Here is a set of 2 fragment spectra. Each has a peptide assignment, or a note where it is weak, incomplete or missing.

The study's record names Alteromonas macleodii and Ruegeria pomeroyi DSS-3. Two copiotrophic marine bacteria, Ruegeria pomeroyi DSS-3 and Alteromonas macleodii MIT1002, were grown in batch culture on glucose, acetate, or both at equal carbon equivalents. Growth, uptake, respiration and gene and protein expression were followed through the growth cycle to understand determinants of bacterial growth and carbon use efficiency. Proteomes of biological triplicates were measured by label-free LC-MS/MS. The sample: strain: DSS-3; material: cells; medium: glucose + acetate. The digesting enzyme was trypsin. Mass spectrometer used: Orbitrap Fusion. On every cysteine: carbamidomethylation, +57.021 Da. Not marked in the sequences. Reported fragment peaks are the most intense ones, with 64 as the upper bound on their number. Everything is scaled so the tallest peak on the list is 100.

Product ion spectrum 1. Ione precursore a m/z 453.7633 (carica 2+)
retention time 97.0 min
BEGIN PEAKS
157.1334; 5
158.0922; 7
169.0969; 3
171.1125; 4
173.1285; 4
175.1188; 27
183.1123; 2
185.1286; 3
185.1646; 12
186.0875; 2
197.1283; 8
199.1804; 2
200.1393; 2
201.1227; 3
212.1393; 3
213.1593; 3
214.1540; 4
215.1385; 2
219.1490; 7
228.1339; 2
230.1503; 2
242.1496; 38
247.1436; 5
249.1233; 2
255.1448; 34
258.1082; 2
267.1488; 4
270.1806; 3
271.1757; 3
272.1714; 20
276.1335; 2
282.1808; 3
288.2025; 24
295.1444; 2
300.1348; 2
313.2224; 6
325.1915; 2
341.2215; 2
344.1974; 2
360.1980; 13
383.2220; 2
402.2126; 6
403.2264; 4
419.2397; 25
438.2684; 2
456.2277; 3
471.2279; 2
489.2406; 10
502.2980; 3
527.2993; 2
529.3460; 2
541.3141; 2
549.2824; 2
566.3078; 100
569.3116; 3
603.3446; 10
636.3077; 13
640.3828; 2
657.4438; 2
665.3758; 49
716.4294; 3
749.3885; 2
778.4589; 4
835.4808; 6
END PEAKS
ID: AGLVFFPR (confidence 50%); else AGIVFFPR (confidence 50%)
Fragment assignments (top candidate):
ion	m/z
y1-NH3	158.0922
int GL	171.1125
y1	175.1188
int LV-CO	185.1646
int LV	213.1593
a3	214.1540
int VF-CO	219.1490
b3	242.1496
int VF	247.1436
y2-NH3	255.1448
int FF-CO	267.1488
int GLV	270.1806
y2	272.1714
int FF	295.1444
a4	313.2224
b4	341.2215
y3-NH3	402.2126
y3	419.2397
y4-NH3	549.2824
y4	566.3078
y5	665.3758
y6	778.4589
y7	835.4808

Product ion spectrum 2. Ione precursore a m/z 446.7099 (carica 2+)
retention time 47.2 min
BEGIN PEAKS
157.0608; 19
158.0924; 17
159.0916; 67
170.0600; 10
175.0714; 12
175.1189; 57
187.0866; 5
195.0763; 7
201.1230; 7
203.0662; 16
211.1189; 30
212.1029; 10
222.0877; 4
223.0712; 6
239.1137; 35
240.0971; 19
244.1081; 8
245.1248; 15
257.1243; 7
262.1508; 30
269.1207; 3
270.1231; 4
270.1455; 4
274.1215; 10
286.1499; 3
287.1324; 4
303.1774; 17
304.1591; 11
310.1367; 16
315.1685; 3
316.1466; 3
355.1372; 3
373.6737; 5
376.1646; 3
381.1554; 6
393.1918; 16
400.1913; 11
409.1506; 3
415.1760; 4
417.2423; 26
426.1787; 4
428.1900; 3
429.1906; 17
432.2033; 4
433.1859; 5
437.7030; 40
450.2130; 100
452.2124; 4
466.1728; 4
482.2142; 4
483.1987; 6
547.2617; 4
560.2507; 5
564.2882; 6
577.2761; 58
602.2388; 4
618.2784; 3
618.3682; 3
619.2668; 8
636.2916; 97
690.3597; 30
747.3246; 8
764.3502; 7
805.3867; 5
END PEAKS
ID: SDLCIER (confidence 90%)
Fragment assignments:
ion	m/z
y1-NH3	158.0924
a2	175.0714
y1	175.1189
b2	203.0662
y2-H2O	286.1499
y2-NH3	287.1324
y2	304.1591
b3	316.1466
y3	417.2423
parent-H2O²⁺	437.7030
y4-NH3	560.2507
y4	577.2761
y5	690.3597
y6	805.3867
Probable second peptide in the scan: QQWGMSR, charge 2, m/z 446.71; its peaks: b2 257.1243, y2 262.1508, y3 393.1918, y4 450.2130, y5 636.2916, y6 764.3502